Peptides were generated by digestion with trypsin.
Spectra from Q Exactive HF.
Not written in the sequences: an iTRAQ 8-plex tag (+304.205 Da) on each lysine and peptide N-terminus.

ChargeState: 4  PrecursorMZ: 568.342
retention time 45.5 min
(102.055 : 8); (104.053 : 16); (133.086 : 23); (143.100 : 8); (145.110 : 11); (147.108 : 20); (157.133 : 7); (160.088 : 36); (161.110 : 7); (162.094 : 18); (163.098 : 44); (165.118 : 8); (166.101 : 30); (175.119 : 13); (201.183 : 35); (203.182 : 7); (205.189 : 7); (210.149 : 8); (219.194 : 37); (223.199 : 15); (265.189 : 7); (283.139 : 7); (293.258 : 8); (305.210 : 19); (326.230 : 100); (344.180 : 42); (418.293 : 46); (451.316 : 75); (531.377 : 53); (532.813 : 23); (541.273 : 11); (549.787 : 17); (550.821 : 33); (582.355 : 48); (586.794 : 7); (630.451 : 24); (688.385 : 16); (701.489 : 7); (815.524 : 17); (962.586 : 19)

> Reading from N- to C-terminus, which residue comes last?
Lysine (K).

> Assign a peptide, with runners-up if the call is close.
ILVANFLAQTEALMK
Posterior probability: 99%
Alternative assignments: none

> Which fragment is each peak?
* 451.316 = y1
* 582.355 = y2
* 418.293 = b1
* 531.377 = b2
* 630.451 = b3
* 701.489 = b4
* 815.524 = b5
* 962.586 = b6
* 102.055 = imm. E
* 104.053 = imm. M
* 305.210 = whole tag

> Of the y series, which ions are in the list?
y1 and y2.

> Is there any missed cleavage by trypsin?
No missed sites.

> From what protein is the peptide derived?
Glucose-6-phosphate isomerase (A0A3Q1G2Z3), residues 409 to 423; the same sequence is also encoded elsewhere (other genes: 6).